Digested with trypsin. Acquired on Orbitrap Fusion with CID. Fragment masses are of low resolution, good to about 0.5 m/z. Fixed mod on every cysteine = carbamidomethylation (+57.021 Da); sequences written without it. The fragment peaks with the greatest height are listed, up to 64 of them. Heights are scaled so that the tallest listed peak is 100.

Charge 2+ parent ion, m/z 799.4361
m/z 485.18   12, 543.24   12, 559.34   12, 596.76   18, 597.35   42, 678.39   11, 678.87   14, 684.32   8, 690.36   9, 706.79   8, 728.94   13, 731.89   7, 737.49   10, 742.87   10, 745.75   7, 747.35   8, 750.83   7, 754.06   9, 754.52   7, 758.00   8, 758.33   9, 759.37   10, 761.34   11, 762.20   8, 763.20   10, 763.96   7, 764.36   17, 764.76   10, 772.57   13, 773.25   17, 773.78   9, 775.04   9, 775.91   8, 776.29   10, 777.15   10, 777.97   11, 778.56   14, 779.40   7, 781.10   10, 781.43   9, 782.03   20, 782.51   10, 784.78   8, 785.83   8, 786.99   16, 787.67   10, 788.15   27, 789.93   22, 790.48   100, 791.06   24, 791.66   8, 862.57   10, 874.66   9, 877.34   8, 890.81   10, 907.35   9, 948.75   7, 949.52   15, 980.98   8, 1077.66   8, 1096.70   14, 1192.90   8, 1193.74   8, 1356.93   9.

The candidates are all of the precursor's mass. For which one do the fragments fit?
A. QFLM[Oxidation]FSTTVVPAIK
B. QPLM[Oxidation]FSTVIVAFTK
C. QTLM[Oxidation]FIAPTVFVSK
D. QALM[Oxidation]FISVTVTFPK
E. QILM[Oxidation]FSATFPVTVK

E, peptide QILM[Oxidation]FSATFPVTVK.

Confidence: very strong, 99%
Assignments: y5 543.24 | y6 +F 690.36 | y8 +AT 862.57 | y9 +S 949.52 | y10 +F 1096.70 | y12^2 +LM[Oxidation] 678.87 | b4-NH3 485.18 | prec-H2O^2 790.48